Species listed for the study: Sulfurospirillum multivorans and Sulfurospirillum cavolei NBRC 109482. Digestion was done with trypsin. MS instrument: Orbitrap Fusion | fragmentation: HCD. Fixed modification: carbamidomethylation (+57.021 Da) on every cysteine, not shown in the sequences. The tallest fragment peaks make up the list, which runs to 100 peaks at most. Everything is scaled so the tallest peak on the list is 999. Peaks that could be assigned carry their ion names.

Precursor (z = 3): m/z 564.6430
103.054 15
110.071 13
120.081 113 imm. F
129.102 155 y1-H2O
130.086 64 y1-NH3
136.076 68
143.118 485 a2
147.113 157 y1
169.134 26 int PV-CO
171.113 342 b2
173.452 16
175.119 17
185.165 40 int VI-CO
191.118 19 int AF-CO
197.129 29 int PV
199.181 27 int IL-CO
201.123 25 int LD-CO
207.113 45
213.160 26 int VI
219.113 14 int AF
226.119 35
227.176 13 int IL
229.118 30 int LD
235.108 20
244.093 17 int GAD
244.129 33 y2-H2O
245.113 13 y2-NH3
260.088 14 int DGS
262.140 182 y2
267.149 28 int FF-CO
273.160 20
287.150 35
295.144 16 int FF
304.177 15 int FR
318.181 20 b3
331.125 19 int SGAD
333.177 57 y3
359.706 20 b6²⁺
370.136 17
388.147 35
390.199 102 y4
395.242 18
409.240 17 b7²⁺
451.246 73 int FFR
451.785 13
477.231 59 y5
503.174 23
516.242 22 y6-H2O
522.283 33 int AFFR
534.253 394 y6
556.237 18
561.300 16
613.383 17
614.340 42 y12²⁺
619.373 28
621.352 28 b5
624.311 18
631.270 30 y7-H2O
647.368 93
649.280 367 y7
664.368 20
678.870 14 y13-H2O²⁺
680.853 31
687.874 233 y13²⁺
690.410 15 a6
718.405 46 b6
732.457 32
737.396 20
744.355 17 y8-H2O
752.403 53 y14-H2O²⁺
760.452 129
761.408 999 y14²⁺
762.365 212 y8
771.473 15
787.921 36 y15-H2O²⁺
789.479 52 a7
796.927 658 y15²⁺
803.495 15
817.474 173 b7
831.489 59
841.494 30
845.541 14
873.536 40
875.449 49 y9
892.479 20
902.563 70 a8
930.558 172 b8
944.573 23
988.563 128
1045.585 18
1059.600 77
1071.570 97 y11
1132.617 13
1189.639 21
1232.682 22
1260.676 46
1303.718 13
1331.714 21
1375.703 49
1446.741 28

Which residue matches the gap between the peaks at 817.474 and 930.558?
gap=113.084; residue=leucine or isoleucine (L/I); residue mass=113.084

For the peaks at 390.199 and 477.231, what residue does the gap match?
The gap amounts to 87.032; the matching residue is serine (S) at residue mass 87.032.

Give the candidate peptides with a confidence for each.
VAFFRPVILDGSGADK
Probability: 0.99

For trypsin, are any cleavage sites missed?
Missed sites: 0.

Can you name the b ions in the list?
b2, b3, b5, b6, b7 and b8.

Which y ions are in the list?
y1, y2, y3, y4, y5, y6, y7, y8, y9, y11, y12, y13, y14 and y15.